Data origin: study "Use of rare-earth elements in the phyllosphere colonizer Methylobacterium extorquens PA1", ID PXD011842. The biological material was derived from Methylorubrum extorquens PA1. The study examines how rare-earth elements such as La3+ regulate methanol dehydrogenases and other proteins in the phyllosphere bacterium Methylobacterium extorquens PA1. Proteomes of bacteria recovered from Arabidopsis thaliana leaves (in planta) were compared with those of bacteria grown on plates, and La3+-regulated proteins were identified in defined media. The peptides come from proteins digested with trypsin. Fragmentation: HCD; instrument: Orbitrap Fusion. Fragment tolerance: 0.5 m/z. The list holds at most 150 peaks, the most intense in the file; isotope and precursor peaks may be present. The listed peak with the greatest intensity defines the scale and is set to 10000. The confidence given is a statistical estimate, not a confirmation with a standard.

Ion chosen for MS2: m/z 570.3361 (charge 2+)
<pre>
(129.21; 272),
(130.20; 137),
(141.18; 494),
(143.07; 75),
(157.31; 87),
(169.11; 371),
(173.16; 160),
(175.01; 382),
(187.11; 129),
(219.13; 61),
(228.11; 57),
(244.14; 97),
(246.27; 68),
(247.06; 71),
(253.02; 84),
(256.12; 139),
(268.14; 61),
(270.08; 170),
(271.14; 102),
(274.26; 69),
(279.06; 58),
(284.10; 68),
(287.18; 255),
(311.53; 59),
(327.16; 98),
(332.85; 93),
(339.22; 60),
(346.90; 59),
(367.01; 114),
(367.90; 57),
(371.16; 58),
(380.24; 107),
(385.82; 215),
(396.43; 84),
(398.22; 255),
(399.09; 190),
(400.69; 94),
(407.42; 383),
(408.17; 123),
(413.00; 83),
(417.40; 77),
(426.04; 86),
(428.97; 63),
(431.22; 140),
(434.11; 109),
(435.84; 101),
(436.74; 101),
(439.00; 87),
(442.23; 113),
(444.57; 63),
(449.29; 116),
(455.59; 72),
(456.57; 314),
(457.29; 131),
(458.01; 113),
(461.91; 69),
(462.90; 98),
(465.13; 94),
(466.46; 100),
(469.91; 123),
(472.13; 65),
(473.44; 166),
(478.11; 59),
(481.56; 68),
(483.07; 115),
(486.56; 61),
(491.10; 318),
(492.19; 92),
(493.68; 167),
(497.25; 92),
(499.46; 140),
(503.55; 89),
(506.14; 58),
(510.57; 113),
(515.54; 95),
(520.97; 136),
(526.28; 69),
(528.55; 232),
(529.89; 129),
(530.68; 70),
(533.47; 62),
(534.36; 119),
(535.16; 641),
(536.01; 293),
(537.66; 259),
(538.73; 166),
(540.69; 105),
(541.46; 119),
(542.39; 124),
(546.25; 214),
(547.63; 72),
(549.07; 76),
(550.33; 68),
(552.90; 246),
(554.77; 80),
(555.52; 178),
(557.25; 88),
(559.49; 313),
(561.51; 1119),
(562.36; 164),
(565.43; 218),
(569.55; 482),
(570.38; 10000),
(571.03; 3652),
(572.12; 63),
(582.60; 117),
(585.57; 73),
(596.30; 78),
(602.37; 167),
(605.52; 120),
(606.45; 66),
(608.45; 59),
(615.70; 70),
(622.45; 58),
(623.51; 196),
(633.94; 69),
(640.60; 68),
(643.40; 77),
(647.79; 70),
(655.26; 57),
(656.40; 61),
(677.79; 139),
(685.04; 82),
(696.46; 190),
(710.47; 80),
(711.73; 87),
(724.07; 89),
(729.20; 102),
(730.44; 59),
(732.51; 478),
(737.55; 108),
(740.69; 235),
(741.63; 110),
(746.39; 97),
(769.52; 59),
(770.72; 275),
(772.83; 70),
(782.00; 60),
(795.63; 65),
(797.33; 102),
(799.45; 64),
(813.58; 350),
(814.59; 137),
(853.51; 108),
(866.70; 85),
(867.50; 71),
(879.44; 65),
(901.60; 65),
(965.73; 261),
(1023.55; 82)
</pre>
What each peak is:
* 175.01 = y1 +R
* 274.26 = y2 +V
* 515.54 = y5 +VAA
* 740.69 = y8 +GPA
* 244.14 = b3 +VGS
* 457.29 = b5 +RG
* 795.63 = b9
* 866.70 = b10 +A
* 965.73 = b11 +V
* 608.45 = b7-NH3
* 129.21 = a2
* 561.51 = precursor-H2O 2+
* 741.63 = y8 13C
Candidates:
1. VGSRGPAVAAVR, probability 0.99
Mods: none
Theoretical neutral mass: 1138.6571 Da
Explained intensity: 9%
Cleavages seen: 7 of 11
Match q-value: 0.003
Protein match: L,D-transpeptidase family protein (KEC54_08040, A0A1P8QIM4)
Precursor neutral mass: 1138.658 Da
Order taken from the database: V1-S3, P6-A7, V8-A9